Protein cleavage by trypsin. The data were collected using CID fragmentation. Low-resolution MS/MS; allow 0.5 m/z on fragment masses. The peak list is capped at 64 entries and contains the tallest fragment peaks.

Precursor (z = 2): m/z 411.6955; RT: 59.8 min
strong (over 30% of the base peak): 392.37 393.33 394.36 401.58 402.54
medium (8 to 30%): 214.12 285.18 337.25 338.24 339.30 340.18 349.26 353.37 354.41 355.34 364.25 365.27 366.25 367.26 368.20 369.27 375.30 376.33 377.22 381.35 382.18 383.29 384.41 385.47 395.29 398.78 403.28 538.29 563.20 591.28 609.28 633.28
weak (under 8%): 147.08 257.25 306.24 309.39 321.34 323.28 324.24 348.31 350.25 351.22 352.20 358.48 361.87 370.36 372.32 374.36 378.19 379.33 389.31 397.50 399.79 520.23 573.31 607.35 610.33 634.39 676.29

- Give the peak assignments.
  147.08 → y1 +K
538.29 → y4 +MEM
609.28 → y5 +A
214.12 → b2 +NV
285.18 → b3 +A
676.29 → b6 +MEM
520.23 → y4-H2O
591.28 → y5-H2O
257.25 → a3
402.54 → parent-H2O^2+
610.33 → y5 13C

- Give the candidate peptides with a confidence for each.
  NVAMEMK
Estimated confidence: 90%

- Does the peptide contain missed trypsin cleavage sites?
  None were missed.

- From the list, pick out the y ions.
  y1, y4 and y5.

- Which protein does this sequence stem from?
  Adenylate cyclase type 1 (ADCY1, Q08828), residues 274 to 280.